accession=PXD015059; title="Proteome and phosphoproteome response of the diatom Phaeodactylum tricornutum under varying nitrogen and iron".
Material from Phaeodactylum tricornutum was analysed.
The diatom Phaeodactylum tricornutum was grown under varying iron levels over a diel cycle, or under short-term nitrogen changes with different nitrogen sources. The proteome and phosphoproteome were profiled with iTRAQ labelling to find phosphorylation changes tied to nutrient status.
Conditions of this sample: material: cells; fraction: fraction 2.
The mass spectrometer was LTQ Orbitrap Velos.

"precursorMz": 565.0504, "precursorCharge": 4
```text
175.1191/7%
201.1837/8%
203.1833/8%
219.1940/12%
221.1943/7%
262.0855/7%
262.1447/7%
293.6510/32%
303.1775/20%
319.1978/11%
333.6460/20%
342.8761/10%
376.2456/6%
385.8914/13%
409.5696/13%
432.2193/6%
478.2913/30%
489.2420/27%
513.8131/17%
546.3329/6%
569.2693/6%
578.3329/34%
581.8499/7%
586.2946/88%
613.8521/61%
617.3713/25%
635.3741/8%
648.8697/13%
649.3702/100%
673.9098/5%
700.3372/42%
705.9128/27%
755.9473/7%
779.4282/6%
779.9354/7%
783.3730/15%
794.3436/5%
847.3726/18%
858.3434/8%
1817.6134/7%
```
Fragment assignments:
  175.1191 y1 +R
  303.1775 y2 +Q
  432.2193 y3 +E
  489.2420 y4 +G
  586.2946 y5 +P
  293.6510 y5++
  700.3372 y6 +N
  847.3726 y7 +M(+15.99)
  376.2456 b1 +(+304.21)-A
  478.2913 b3++ +M(+15.99)K(+304.21)
  513.8131 b4++ +A
  578.3329 b5++ +E
  613.8521 b6++ +A
  649.3702 b7++ +A
  705.9128 b8++ +I
  779.4282 b9++ +M(+15.99)
  569.2693 y5-NH3
  783.3730 y7-CH4SO
  262.0855 internal-M(+15.99)N
  779.9354 b9++ isotope
Best hit: (+304.21)-AM(+15.99)K(+304.21)AEAAIM(+15.99)NPGEQR (confidence 99%)
Modifications: an iTRAQ 8-plex tag on the N-terminus, oxidation on M2, an iTRAQ 8-plex tag on K3 and oxidation on M9; Calculated mass: 2256.1816 Da; Cleavages seen: 13 of 14; Residues the ladder does not order: M2-K3